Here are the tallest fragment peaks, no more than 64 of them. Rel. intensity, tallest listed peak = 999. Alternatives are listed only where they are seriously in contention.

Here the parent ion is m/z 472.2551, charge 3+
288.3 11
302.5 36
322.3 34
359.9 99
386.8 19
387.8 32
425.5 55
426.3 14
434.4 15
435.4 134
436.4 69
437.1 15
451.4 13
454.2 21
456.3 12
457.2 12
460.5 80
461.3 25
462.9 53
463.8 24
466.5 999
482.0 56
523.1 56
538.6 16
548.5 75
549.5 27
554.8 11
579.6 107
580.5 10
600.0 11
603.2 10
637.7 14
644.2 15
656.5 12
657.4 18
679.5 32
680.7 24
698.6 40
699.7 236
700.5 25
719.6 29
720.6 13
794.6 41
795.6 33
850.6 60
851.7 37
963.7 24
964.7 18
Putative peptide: QELIHDMLLFR
ID confidence: almost certain, 99%
Precursor error: -0.3 ppm
Share of listed intensity explained: 21%
Backbone bonds with an ion: 7 of 10
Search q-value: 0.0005
Precursor neutral mass: 1413.743 Da
Ions assigned: {"322.3": "y2", "435.4": "y3", "548.5": "y4", "679.5": "y5", "794.6": "y6", "523.1": "y8++", "579.6": "y9++", "359.9": "b6-H2O++", "549.5": "y4 M+1"}

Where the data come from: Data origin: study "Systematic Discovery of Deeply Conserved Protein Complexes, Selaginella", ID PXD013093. Source organism: Selaginella moellendorffii. The sample: run type: fraction series; material: green tissue; extract: native protein extract, size exclusion chromatography; fraction: SEC fraction 23. The protease used was trypsin. The instrument used was Orbitrap Fusion Lumos. Fragments were measured at unit resolution, so match them within 0.5 m/z.